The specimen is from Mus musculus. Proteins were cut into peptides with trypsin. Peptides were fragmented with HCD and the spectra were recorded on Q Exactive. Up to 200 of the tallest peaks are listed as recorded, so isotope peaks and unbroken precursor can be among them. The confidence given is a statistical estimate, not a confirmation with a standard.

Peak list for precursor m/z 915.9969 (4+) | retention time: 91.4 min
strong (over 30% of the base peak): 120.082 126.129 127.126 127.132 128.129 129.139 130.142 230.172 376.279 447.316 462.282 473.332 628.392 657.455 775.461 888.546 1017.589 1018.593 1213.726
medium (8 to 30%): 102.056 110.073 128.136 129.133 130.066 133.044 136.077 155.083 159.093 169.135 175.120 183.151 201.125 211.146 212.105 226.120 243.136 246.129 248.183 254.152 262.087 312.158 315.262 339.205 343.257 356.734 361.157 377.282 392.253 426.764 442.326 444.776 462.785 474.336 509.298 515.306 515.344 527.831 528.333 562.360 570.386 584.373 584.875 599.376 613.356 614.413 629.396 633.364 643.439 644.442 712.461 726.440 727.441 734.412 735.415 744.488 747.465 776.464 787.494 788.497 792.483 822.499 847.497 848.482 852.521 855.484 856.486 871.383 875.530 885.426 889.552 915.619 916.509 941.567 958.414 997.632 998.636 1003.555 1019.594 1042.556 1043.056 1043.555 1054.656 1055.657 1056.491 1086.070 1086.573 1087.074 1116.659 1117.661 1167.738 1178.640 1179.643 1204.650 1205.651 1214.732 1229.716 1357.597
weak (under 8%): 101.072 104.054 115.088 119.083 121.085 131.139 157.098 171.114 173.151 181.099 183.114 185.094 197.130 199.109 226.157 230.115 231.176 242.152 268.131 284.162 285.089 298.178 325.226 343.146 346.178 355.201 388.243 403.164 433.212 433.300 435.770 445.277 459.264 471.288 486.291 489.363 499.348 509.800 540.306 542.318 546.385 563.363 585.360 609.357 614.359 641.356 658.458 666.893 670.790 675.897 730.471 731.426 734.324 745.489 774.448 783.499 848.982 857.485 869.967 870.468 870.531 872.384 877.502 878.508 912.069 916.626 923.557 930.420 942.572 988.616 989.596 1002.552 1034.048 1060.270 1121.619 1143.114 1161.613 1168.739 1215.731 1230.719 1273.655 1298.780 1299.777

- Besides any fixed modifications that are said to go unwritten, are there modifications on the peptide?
  Reportable modification: yes; a TMT 6/10/11-plex tag on the N-terminus, carbamidomethylation on C10, carbamidomethylation on C17 and a TMT 6/10/11-plex tag on K28.

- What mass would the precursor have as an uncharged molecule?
  3659.958 Da, found by subtracting 1.00728 from the m/z and multiplying the difference by 4.

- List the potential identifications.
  {"(tmt)-LVGEFLEVTC(cam)ISPTFIC(cam)DHPQIMSPLAK(tmt)": "fairly high"}

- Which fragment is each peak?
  [(101.072, "Q immonium"), (102.056, "E immonium"), (104.054, "M immonium"), (110.073, "H immonium"), (120.082, "F immonium"), (121.085, "F immonium isotope"), (126.129, "tag reporter"), (127.126, "tag reporter"), (127.132, "tag reporter"), (128.129, "tag reporter"), (128.136, "tag reporter"), (129.133, "tag reporter"), (129.139, "tag reporter"), (130.142, "tag reporter"), (131.139, "tag reporter"), (133.044, "C(cam) immonium"), (230.172, "tag ion"), (231.176, "tag ion isotope"), (298.178, "ISP internal"), (315.262, "a1"), (339.205, "PQI internal"), (343.146, "VTC(cam)-H2O internal"), (343.257, "b1"), (346.178, "PTF internal"), (361.157, "VTC(cam) internal"), (376.279, "y1"), (377.282, "y1 isotope"), (433.212, "VGEF internal"), (442.326, "b2"), (447.316, "y2"), (459.264, "PTFI internal"), (499.348, "b3"), (628.392, "b4"), (629.396, "b4 isotope"), (657.455, "y4"), (658.458, "y4 isotope"), (666.893, "y10-H2O^2+"), (675.897, "y10^2+"), (734.324, "PTFIC(cam)D internal"), (744.488, "y5"), (745.489, "y5 isotope"), (747.465, "a5"), (775.461, "b5"), (776.464, "b5 isotope"), (869.967, "y13^2+"), (870.468, "y13^2+ isotope"), (870.531, "b6-H2O"), (875.530, "y6"), (888.546, "b6"), (889.552, "b6 isotope"), (988.616, "y7"), (989.596, "a7"), (1017.589, "b7"), (1018.593, "b7 isotope"), (1019.594, "b7 2nd isotope"), (1034.048, "y16-NH3^2+"), (1042.556, "y16^2+"), (1043.056, "y16^2+ isotope"), (1043.555, "y16^2+ 2nd isotope"), (1086.070, "y17^2+"), (1086.573, "y17^2+ isotope"), (1087.074, "y17^2+ 2nd isotope"), (1116.659, "b8"), (1117.661, "b8 isotope"), (1213.726, "y9"), (1214.732, "y9 isotope"), (1215.731, "y9 2nd isotope")]